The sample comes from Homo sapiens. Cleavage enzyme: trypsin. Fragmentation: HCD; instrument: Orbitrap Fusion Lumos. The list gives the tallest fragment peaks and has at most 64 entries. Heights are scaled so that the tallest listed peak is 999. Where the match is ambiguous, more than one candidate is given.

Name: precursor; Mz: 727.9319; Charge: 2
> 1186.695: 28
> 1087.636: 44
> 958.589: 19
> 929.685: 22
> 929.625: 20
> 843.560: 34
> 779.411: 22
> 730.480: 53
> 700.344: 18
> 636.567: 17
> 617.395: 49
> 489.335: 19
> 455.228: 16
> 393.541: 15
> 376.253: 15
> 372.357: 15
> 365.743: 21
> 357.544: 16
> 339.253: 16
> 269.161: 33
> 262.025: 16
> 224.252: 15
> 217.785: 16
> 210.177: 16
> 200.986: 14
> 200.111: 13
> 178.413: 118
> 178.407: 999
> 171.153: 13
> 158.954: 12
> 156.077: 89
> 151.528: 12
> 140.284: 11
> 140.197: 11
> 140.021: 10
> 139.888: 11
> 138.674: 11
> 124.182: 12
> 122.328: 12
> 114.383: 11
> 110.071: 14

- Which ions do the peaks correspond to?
  156.077 -> y1 +H, 269.161 -> y2 +L, 376.253 -> b1 +(+304.21)-A, 489.335 -> b2 +L, 617.395 -> b3 +Q, 730.480 -> b4 +L, 843.560 -> b5 +L, 958.589 -> b6 +D, 1087.636 -> b7 +E, 1186.695 -> b8 +V, 110.071 -> H immonium

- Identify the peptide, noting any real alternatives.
  * (+304.21)-ALQLLDEVLH: secure, 99%

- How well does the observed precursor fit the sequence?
  theoretical_mz=727.9305; error=+1.9 ppm.

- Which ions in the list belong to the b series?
  b1, b2, b3, b4, b5, b6, b7 and b8.

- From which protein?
  Mothers against decapentaplegic homolog 4 (SMAD4, Q13485), residues 532 to 541.